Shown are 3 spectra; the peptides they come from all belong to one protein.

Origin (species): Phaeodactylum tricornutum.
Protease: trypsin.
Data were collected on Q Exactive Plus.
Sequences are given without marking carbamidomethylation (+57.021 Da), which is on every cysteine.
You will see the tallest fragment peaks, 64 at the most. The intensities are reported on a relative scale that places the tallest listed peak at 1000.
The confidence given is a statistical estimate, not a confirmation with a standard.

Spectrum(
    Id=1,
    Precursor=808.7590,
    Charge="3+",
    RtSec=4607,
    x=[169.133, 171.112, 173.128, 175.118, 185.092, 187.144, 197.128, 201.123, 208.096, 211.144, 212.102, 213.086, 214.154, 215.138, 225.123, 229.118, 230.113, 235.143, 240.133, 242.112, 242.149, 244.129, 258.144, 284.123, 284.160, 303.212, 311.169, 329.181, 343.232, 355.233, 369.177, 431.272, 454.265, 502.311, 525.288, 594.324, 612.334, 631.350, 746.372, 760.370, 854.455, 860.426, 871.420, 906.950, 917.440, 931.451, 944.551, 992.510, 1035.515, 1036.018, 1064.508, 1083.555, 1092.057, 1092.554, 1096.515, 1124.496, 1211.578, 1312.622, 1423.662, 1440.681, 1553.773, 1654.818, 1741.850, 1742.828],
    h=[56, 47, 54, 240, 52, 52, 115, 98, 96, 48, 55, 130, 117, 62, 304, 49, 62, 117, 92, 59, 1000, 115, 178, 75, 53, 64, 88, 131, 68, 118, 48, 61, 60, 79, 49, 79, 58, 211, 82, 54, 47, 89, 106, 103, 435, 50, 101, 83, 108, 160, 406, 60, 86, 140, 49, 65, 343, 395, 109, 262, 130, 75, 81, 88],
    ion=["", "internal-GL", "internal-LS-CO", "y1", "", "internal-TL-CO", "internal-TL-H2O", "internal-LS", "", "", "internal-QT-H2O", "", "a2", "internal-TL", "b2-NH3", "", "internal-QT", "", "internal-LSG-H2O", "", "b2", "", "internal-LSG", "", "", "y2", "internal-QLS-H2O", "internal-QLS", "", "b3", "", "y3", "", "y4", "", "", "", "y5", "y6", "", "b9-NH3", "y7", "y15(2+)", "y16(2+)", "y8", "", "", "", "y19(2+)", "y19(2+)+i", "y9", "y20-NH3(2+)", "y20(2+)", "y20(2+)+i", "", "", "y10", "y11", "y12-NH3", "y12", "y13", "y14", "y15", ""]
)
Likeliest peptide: LQLSGLASTLQTFFGNDEAQKR, firm

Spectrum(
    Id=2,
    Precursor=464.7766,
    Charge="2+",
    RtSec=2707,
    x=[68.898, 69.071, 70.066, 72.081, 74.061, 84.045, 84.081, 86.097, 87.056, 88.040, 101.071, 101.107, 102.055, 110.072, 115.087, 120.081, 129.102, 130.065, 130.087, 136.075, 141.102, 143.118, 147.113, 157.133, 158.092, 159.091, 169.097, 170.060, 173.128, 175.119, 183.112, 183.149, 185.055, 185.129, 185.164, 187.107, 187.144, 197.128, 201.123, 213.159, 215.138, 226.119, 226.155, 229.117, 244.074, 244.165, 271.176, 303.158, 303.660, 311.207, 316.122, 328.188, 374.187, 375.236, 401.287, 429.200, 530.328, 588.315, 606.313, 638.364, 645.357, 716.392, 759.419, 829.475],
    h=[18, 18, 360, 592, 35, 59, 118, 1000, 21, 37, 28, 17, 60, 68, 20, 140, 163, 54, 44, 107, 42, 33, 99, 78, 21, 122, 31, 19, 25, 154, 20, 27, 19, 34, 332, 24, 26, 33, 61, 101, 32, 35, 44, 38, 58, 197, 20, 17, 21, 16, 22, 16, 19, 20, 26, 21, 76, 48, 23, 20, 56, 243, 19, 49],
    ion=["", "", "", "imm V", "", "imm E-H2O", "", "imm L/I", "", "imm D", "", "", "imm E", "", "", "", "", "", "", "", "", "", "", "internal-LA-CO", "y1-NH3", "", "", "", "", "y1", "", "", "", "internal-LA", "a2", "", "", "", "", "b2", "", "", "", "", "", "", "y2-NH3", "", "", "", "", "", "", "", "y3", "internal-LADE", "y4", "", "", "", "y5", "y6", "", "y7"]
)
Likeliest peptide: VLADELLR, firm

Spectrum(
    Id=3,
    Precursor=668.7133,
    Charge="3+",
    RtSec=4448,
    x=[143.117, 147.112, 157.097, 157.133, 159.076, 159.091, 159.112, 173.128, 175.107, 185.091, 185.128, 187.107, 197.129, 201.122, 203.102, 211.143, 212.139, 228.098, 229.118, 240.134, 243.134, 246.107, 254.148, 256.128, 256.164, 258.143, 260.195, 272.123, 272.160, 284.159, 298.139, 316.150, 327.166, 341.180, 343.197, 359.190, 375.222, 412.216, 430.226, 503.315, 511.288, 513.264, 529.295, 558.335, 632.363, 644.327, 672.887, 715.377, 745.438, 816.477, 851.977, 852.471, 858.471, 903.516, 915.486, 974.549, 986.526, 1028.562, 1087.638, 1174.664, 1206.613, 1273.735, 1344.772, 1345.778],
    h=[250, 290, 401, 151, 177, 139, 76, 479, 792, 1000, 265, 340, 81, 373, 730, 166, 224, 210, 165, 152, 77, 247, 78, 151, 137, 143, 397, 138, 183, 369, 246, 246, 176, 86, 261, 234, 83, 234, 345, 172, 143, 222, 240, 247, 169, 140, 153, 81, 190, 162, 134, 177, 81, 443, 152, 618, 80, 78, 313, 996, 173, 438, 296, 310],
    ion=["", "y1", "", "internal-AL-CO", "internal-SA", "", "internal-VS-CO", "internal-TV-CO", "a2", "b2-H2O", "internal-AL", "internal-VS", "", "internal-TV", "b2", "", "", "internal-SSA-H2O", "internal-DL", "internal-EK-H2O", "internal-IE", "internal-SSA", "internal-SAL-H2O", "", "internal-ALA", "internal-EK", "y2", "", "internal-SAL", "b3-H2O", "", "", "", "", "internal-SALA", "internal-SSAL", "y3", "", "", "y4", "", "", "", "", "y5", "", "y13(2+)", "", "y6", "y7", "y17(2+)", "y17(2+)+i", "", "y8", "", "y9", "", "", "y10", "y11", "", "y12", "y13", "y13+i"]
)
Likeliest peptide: TTVSSALAVSLASAIEKDLK, firm

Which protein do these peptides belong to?
AAA+ ATPase domain-containing protein (PTTT1_LOCUS27488, A0A8J9T7K3).

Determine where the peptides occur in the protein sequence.
TTVSSALAVSLASAIEKDLK (111-130), LQLSGLASTLQTFFGNDEAQKR (279-300), VLADELLR (791-798).

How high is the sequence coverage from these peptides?
Out of 800 residues, 50; that is 6%.